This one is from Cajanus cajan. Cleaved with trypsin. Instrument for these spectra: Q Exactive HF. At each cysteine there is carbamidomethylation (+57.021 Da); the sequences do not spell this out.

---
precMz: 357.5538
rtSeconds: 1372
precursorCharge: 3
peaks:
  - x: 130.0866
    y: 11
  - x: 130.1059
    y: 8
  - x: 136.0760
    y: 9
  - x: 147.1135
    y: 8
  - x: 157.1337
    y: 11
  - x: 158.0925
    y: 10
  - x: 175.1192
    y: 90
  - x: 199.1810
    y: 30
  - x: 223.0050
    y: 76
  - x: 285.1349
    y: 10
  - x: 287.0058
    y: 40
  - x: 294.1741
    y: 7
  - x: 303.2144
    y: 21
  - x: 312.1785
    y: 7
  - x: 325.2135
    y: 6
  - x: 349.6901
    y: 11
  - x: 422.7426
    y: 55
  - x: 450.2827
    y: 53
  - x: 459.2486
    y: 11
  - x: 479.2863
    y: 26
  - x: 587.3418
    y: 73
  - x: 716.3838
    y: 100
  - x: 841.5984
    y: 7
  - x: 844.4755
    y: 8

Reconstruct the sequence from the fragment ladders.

The neutral mass is 1069.640 Da for the 3+ precursor at m/z 357.5538.

y series read C-terminus first; origin at water plus a proton (19.018):
y1 175.1192: +156.1014 = R
y2 303.2144: +128.0952 = K
y3 450.2827: +147.0683 = F
y4 587.3418: +137.0591 = H
y5 716.3838: +129.0420 = E
y6 844.4755: +128.0917 = K
From the last y ion up to MH+: 226.17 = possibly L/I + L/I

These steps get as far as {226.17}KEHFKR, leaving the gaps open.

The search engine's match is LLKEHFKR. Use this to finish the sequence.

- LL: calculated 226.168, observed 226.17
Peptide mass: 1069.640 Da (calculated).

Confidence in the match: 99%
Peak assignments:
158.0925	y1-NH3
175.1192	y1
199.1810	a2
285.1349	int(HF)
294.1741	y4^2
303.2144	y2
349.6901	y5-H2O^2
422.7426	y6^2
450.2827	y3
479.2863	y7^2
587.3418	y4
716.3838	y5
844.4755	y6